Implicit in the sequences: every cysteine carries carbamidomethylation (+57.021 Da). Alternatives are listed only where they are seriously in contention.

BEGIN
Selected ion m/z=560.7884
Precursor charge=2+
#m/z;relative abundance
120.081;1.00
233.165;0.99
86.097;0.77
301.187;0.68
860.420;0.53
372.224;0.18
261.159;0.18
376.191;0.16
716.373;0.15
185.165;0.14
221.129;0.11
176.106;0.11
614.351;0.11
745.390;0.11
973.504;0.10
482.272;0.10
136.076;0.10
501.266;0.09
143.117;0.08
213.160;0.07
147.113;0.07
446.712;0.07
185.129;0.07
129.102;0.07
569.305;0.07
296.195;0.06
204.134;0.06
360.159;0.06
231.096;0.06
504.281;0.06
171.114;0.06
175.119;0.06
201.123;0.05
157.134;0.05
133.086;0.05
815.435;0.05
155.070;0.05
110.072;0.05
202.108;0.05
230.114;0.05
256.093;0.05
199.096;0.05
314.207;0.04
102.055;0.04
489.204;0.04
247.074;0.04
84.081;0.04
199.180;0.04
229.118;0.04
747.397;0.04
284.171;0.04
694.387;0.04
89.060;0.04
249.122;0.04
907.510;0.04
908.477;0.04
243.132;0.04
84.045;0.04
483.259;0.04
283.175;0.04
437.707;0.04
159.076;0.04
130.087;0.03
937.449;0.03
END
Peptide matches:
#1 FIDMIEAPGK (99%)
Modifications: none | Precursor error: -1.1 ppm | Share of listed intensity explained: 71% | Backbone bonds with an ion: 9 of 9 | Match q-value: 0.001 | Neutral mass: 1119.562 Da
Peak labels:
- 84.045: imm(E-H2O)
- 84.081: imm(K-NH3)
- 86.097: imm(L/I)
- 102.055: imm(E)
- 120.081: imm(F)
- 129.102: y1-H2O
- 130.087: y1-NH3
- 147.113: y1
- 201.123: internal ID-CO
- 204.134: y2
- 229.118: internal ID
- 233.165: a2
- 243.132: internal IE
- 247.074: internal DM
- 261.159: b2
- 283.175: y3-H2O
- 301.187: y3
- 360.159: internal IDM
- 372.224: y4
- 376.191: b3
- 483.259: y5-H2O
- 489.204: internal DMIE
- 501.266: y5
- 614.351: y6
- 745.390: y7
- 860.420: y8
- 973.504: y9

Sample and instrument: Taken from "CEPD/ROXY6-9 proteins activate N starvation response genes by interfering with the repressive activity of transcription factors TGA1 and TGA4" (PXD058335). The sample was obtained from Arabidopsis thaliana. Digestion protease: trypsin. Run on Q Exactive HF. Multiply charged fragments may be listed at their singly charged m/z, since the data were charge-deconvoluted.